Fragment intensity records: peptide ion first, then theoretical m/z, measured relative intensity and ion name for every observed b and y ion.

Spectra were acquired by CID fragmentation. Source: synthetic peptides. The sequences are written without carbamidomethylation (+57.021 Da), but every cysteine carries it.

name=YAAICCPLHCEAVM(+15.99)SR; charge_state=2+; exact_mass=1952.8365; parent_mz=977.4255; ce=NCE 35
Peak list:
1692.700 | 16 (b14)
1545.665 | 25 (b13)
1535.622 | 43 (y12)
1446.596 | 9 (b12)
1375.592 | 91 (y11)
1246.517 | 16 (b10)
1215.561 | 100 (y10)
1118.508 | 6 (y9)
1086.486 | 49 (b9)
1005.424 | 36 (y8)
949.427 | 19 (b8)
895.894 | 7 (y15²⁺)
868.365 | 94 (y7)
860.375 | 34 (y14²⁺)
824.857 | 26 (y13²⁺)
773.336 | 3 (b13²⁺)
768.315 | 53 (y12²⁺)
739.290 | 28 (b6)
723.802 | 14 (b12²⁺)
708.334 | 13 (y6)
688.299 | 27 (y11²⁺)
688.283 | 27 (b11²⁺)
579.292 | 29 (y5)
579.260 | 29 (b5)
508.255 | 4 (y4)
419.229 | 12 (b4)
306.145 | 8 (b3)

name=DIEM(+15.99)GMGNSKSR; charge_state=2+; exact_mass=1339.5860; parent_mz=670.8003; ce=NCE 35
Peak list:
1166.482 | 8 (b11)
1112.482 | 22 (y10)
1079.450 | 4 (b10)
983.440 | 47 (y9)
951.355 | 5 (b9)
864.323 | 4 (b8)
836.404 | 46 (y8)
779.383 | 12 (y7)
750.280 | 4 (b7)
693.258 | 6 (b6)
648.342 | 80 (y6)
613.287 | 73 (y11²⁺)
591.321 | 15 (y5)
583.744 | 15 (b11²⁺)
562.218 | 11 (b5)
556.745 | 100 (y10²⁺)
540.228 | 4 (b10²⁺)
505.196 | 7 (b4)
492.223 | 94 (y9²⁺)
477.278 | 23 (y4)
390.246 | 12 (y3)
390.195 | 12 (y7²⁺)
358.161 | 34 (b3)
324.675 | 1 (y6²⁺)
262.151 | 23 (y2)
229.118 | 20 (b2)

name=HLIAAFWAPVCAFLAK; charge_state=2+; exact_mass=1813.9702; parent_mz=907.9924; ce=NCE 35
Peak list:
1677.919 | 2 (y15)
1668.872 | 7 (b15)
1597.835 | 10 (b14)
1564.834 | 54 (y14)
1484.751 | 9 (b13)
1451.750 | 57 (y13)
1380.713 | 37 (y12)
1337.682 | 7 (b12)
1309.676 | 80 (y11)
1266.645 | 5 (b11)
1162.608 | 100 (y10)
1106.615 | 7 (b10)
1007.546 | 5 (b9)
976.528 | 94 (y9)
910.493 | 2 (b8)
839.463 | 86 (y15²⁺)
839.456 | 86 (b7)
834.940 | 9 (b15²⁺)
808.439 | 4 (y7)
799.421 | 8 (b14²⁺)
742.879 | 12 (b13²⁺)
726.379 | 12 (y13²⁺)
709.370 | 20 (y6)
669.345 | 5 (b12²⁺)
655.342 | 1 (y11²⁺)
653.377 | 60 (b6)
633.826 | 5 (b11²⁺)
549.340 | 4 (y5)
506.309 | 27 (b5)
504.277 | 2 (b9²⁺)
478.302 | 13 (y4)
453.249 | 1 (y8²⁺)
435.271 | 16 (b4)
364.234 | 10 (b3)
331.234 | 4 (y3)

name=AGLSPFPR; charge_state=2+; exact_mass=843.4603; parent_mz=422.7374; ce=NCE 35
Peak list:
773.430 | 1 (y7)
716.409 | 2 (y6)
670.356 | 1 (b7)
603.325 | 44 (y5)
573.303 | 5 (b6)
516.293 | 100 (y4)
419.240 | 1 (y3)
387.219 | 1 (y7²⁺)
358.708 | 15 (y6²⁺)
329.182 | 47 (b4)
302.166 | 13 (y5²⁺)
272.172 | 5 (y2)
258.650 | 9 (y4²⁺)
242.150 | 13 (b3)
175.119 | 2 (y1)
129.066 | 1 (b2)

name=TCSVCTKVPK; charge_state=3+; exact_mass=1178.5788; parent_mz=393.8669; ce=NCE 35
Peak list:
936.428 | 1 (b8)
918.508 | 1 (y8)
837.359 | 1 (b7)
831.476 | 1 (y7)
732.407 | 5 (y6)
709.264 | 1 (b6)
608.217 | 1 (b5)
572.377 | 2 (y5)
539.773 | 22 (y9²⁺)
517.244 | 1 (b9²⁺)
471.329 | 1 (y4)
468.717 | 1 (b8²⁺)
459.758 | 100 (y8²⁺)
448.186 | 1 (b4)
419.183 | 1 (b7²⁺)
416.241 | 7 (y7²⁺)
366.707 | 10 (y6²⁺)
349.118 | 2 (b3)
343.234 | 4 (y3)
286.692 | 1 (y5²⁺)
262.086 | 22 (b2)
244.166 | 6 (y2)
236.168 | 1 (y4²⁺)
172.121 | 1 (y3²⁺)
147.113 | 1 (y1)

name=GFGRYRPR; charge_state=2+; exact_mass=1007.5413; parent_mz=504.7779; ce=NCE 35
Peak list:
951.527 | 1 (y7)
834.437 | 5 (b7)
804.459 | 1 (y6)
747.437 | 5 (y5)
737.384 | 12 (b6)
591.336 | 12 (y4)
581.283 | 5 (b5)
476.267 | 100 (y7²⁺)
428.273 | 5 (y3)
418.220 | 18 (b4)
374.222 | 19 (y5²⁺)
296.172 | 2 (y4²⁺)
291.145 | 1 (b5²⁺)
272.172 | 13 (y2)
262.119 | 5 (b3)
209.614 | 1 (b4²⁺)
205.097 | 4 (b2)
175.119 | 13 (y1)

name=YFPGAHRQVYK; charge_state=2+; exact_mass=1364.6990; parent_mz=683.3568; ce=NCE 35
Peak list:
1219.601 | 2 (b10)
1202.643 | 1 (y10)
1056.537 | 12 (b9)
1055.574 | 12 (y9)
958.522 | 3 (y8)
957.469 | 1 (b8)
901.500 | 1 (y7)
830.463 | 3 (y6)
829.410 | 1 (b7)
693.404 | 2 (y5)
673.309 | 4 (b6)
610.304 | 12 (b10²⁺)
601.825 | 4 (y10²⁺)
537.303 | 2 (y4)
536.250 | 2 (b5)
528.772 | 100 (b9²⁺)
528.291 | 100 (y9²⁺)
479.764 | 1 (y8²⁺)
479.238 | 1 (b8²⁺)
451.254 | 1 (y7²⁺)
415.735 | 1 (y6²⁺)
409.245 | 1 (y3)
408.192 | 1 (b3)
347.206 | 1 (y5²⁺)
337.158 | 1 (b6²⁺)
311.139 | 2 (b2)
310.176 | 4 (y2)